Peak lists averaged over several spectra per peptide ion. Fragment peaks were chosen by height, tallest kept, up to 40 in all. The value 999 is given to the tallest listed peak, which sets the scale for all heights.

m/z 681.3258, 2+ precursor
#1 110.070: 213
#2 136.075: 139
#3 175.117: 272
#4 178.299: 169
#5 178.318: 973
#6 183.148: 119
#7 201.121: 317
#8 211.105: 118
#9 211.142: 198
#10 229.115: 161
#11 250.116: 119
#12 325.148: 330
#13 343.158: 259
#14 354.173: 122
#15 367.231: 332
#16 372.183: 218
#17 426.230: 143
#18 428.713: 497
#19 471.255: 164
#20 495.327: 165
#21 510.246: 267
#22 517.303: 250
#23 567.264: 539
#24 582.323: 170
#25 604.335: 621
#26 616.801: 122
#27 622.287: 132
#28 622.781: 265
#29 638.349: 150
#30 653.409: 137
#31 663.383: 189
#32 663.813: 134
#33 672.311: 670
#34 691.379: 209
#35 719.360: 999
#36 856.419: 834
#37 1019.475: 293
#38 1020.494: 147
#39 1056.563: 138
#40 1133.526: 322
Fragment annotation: 719.360 y7 | 856.419 y8 | 672.311 p-H2O++ | 604.335 y6 | 567.264 y10++ | 428.713 y8++ | 325.148 b3-H2O | 1133.526 y10 | 201.121 a2 | 1019.475 y9 | 175.117 y1 | 510.246 y9++ | 343.158 b3 | 517.303 y5 | 110.070 immonium H | 229.115 b2 | 1020.494 y9 13C | 136.075 immonium Y | 616.801 y11++ | 211.105 b2-H2O
Potential peptides:
1. EVNYHDSGATIR (99%)
Mods: none | Elemental formula: C57H88N18O21 | Protein's organism: Escherichia coli | Residues the ladder does not order: G8-I11

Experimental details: Source species: Escherichia coli. Peptides were fragmented with HCD.